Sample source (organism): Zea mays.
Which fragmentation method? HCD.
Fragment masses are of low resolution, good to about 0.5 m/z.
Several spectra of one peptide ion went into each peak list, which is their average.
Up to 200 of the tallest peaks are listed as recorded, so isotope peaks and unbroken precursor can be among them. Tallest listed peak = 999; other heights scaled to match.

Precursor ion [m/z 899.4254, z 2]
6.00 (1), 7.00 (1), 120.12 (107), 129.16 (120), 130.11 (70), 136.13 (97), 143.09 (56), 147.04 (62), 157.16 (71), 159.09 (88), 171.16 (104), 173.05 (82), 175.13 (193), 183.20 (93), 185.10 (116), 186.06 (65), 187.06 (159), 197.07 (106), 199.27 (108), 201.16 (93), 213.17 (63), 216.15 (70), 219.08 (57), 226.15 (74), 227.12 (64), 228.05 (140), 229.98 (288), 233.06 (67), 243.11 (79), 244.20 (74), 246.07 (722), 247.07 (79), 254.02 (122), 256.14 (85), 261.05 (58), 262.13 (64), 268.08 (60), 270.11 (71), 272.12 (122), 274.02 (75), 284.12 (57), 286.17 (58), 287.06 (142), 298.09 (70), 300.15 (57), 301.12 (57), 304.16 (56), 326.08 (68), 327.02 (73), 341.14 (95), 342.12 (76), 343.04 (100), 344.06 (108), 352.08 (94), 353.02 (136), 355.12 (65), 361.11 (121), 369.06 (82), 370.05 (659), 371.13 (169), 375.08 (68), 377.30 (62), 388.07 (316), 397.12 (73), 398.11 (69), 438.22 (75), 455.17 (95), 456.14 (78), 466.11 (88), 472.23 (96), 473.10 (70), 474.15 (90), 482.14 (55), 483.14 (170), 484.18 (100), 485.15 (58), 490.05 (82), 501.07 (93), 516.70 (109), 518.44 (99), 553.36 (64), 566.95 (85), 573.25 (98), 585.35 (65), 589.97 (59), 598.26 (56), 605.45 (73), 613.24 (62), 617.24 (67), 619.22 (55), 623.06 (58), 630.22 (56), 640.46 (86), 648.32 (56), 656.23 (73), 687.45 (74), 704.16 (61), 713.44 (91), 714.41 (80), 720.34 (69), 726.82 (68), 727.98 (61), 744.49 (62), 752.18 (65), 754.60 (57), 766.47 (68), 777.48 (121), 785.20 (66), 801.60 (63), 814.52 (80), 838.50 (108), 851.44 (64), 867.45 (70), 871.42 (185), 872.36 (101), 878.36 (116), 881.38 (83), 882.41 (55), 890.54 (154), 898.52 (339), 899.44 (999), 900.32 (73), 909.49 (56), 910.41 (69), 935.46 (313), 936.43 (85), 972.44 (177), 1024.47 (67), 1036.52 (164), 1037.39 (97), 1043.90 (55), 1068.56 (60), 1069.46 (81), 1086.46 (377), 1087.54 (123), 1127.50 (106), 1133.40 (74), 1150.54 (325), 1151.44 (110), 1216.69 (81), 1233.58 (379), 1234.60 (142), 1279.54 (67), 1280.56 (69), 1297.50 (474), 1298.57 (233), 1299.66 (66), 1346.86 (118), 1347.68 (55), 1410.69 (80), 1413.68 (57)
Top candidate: NDGTIFNTGTGM[Oxidation]VLDAR (99%)
Residues whose order the peaks leave open: N1-D2
Peak labels: imm. F 120.12, y1 175.13, b2 229.98, y2 246.07, b3-NH3 270.11, b3 287.06, y3 361.11, b4-H2O 370.05, b4 388.07, y4 474.15, b5-H2O 483.14, b5 501.07, y5 573.25, b6-H2O 630.22, b6 648.32, y6 720.34, y7 777.48, y8 878.36, p-H2O++ 890.54, y9 935.46, y9 M+1 936.43, y10 1036.52, y10 M+1 1037.39, y11 1150.54, y11 M+1 1151.44, y12-H2O 1279.54, y12-NH3 1280.56, y12 1297.50, y12 M+1 1298.57, y13 1410.69